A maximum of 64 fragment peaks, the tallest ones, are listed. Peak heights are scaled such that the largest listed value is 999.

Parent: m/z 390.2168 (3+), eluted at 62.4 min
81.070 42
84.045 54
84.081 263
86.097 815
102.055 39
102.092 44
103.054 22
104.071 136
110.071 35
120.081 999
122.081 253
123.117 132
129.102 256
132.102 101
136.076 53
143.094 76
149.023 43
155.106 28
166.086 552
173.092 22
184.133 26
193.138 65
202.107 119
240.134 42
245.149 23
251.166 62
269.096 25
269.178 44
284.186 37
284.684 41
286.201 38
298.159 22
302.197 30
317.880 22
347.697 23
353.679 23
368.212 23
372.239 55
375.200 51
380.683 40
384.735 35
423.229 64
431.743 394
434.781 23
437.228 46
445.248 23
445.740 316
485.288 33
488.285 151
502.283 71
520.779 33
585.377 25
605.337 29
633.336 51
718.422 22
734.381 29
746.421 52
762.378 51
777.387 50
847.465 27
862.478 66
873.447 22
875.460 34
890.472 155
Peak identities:
166.086,y1 +F
520.779,y8^2
353.679,b5^2
777.387,b6 +A
890.472,b7 +I
445.740,b7^2
502.283,b8^2 +I
240.134,b2-H2O
380.683,b6-NH3^2
873.447,b7-NH3
437.228,b7-NH3^2
862.478,a7
84.045,imm E-H2O
84.081,imm K-NH3
86.097,imm L/I
102.055,imm E
120.081,imm F
136.076,imm Y
Likeliest peptide: KEYERAIIF
Est. probability: 0.99
Other candidates: none
Modifications: none
Formula: C55H85N13O15
Intensity explained: 55%
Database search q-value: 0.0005
Protein: Stomatin (STOM, P27105)
Position in protein: 58-66
Precursor neutral mass: 1167.629 Da
Residues whose order the peaks leave open: E2-R5

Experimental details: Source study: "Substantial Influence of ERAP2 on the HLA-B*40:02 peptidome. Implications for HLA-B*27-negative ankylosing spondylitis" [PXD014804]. Organism(s): Homo sapiens. Experimental condition: strain: HMy2.C1R transfected with HLA-B*40:02; material: B lymphoblastoid cells; extract: HLA class I-bound peptides (W6/32 immunoaffinity, acid elution). The workflow contained no protease digestion step. Tandem mass spectra were obtained on Q Exactive by means of HCD fragmentation.